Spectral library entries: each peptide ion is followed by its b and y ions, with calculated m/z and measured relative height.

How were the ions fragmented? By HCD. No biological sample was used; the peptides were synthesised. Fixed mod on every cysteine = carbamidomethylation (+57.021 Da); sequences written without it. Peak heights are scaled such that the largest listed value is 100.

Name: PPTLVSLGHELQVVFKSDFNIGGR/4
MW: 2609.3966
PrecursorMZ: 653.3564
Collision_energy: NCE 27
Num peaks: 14
451.758 50 b9²⁺
516.289 100 y5
572.822 50 b11²⁺
636.851 75 b12²⁺
650.023 25 b18³⁺
663.357 25 y6
669.862 50 y12²⁺
686.385 75 b13²⁺
733.891 50 y13²⁺
735.919 50 b14²⁺
790.433 50 y14²⁺
838.455 100 y23³⁺
854.954 50 y15²⁺
865.416 75 y8

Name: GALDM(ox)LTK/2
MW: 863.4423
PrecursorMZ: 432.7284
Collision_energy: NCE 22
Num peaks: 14
129.066 25 b2
147.113 11 y1
242.150 12 b3
248.160 11 y2
357.177 2 b4
361.245 4 y3
368.699 100 y6²⁺
404.218 10 y7²⁺
504.212 2 b5
508.280 10 y4
617.296 4 b6
623.307 72 y5
718.344 3 b7
736.391 59 y6

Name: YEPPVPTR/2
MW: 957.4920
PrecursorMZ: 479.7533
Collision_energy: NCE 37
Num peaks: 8
175.119 7 y1
285.174 22 y5²⁺
293.113 10 b2
333.700 54 y6²⁺
373.219 49 y3
472.288 10 y4
569.341 100 y5
666.393 63 y6

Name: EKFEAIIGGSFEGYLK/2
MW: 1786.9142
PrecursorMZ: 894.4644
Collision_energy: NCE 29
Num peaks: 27
147.113 6 y1
258.145 13 b2
260.197 8 y2
405.213 20 b3
423.260 3 y3
480.282 17 y4
534.256 10 b4
605.293 12 b5
609.324 7 y5
683.338 1 b13²⁺
718.377 19 b6
756.393 5 y6
829.943 6 y15²⁺
831.461 15 b7
843.425 6 y7
888.483 3 b8
900.446 20 y8
957.468 100 y9
1032.536 1 b10
1070.552 81 y10
1183.636 35 y11
1254.673 29 y12
1308.647 2 b12
1365.668 4 b13
1383.715 20 y13
1528.732 3 b14
1530.784 24 y14

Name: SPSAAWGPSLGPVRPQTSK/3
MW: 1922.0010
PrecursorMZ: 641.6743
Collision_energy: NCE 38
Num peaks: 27
147.113 10 y1
185.092 51 b2
234.145 7 y2
272.124 15 b3
335.193 9 y3
343.161 14 b4
414.198 15 b5
456.767 6 y8²⁺
485.277 11 y9²⁺
541.819 10 y10²⁺
560.304 14 y5
585.336 6 y11²⁺
600.278 2 b6
633.862 27 y12²⁺
657.299 6 b7
662.373 43 y13²⁺
716.405 7 y6
755.412 9 y14²⁺
790.931 4 y15²⁺
826.449 1 y16²⁺
869.965 2 y17²⁺
912.526 43 y8
969.548 100 y9
1082.632 23 y10
1169.664 21 y11
1266.716 20 y12
1323.738 27 y13

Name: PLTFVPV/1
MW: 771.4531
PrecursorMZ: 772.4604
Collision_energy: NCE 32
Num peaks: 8
211.144 34 b2
215.139 26 y2
312.192 66 b3
314.207 6 y3
459.260 100 b4
461.276 3 y4
558.329 43 b5
655.381 5 b6

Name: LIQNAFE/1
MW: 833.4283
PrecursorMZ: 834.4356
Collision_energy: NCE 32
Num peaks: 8
227.175 44 b2
295.129 66 y2
355.234 66 b3
366.166 10 y3
469.277 32 b4
540.314 100 b5
608.267 14 y5
687.382 9 b6

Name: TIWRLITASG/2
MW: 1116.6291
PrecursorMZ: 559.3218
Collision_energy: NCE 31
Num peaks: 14
163.071 78 y2
215.139 31 b2
234.108 12 y3
335.156 10 y4
392.247 4 b6²⁺
401.218 11 b3
442.771 10 b7²⁺
557.319 9 b4
670.404 26 b5
717.425 7 y7
783.488 61 b6
884.535 36 b7
903.505 100 y8
955.572 56 b8

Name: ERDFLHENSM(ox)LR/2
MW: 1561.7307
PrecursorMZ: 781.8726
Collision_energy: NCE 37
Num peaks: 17
175.119 100 y1
286.151 33 b2
288.203 25 y2
399.698 17 b6²⁺
401.178 50 b3
464.220 12 b7²⁺
521.241 33 b8²⁺
548.246 12 b4
564.757 21 b9²⁺
636.313 8 y5
661.330 25 b5
717.351 12 y11²⁺
765.356 17 y6
798.389 29 b6
902.415 12 y7
927.432 25 b7
1041.475 8 b8

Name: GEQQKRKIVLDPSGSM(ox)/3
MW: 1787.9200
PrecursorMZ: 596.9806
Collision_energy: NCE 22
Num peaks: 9
166.053 82 y1
253.085 35 y2
310.107 24 y3
494.192 24 y5
590.862 12 b10²⁺
648.375 71 b11²⁺
740.418 41 b13²⁺
768.928 65 b14²⁺
812.444 100 b15²⁺

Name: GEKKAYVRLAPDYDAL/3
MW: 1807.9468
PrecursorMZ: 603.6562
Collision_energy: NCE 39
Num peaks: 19
132.102 100 y1
187.071 15 b2
203.139 34 y2
315.166 4 b3
443.261 7 b4
466.769 5 b8²⁺
514.298 12 b5
523.311 4 b9²⁺
558.830 25 b10²⁺
607.356 2 b11²⁺
664.870 33 b12²⁺
677.362 2 b6
746.401 4 b13²⁺
776.430 2 b7
803.915 7 b14²⁺
932.531 2 b8
1045.615 2 b9
1116.652 7 b10
1328.732 3 b12

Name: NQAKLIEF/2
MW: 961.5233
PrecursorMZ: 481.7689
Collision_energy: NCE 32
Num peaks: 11
166.086 100 y1
243.109 38 b2
295.129 9 y2
314.146 19 b3
399.229 2 b7²⁺
442.241 9 b4
555.325 37 b5
649.392 8 y5
668.409 15 b6
720.429 22 y6
797.452 7 b7